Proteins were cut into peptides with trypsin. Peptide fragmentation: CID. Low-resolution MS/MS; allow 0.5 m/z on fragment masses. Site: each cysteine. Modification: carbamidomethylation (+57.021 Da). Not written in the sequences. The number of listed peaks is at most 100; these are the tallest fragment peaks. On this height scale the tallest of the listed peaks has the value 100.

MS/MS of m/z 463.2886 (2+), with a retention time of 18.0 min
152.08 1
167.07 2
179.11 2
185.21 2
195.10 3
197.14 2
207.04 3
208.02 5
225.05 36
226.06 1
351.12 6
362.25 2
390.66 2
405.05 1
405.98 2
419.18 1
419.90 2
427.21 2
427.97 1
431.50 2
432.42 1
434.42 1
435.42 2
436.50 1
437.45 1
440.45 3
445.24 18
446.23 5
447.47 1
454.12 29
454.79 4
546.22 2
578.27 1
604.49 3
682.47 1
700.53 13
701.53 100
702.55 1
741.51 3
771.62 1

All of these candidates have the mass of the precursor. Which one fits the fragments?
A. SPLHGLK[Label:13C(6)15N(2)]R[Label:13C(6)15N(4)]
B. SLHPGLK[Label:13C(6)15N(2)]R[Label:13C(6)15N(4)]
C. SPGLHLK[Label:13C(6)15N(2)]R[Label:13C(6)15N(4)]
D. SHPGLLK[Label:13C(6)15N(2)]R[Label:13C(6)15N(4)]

SHPGLLK[Label:13C(6)15N(2)]R[Label:13C(6)15N(4)] (D).

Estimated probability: 0.99
What each peak is: 207.04: b2-H2O, 225.05: b2, 419.90: y7 2+, 454.12: parent-H2O 2+, 604.49: y5, 701.53: y6, 702.55: y6 M+1, 741.51: b7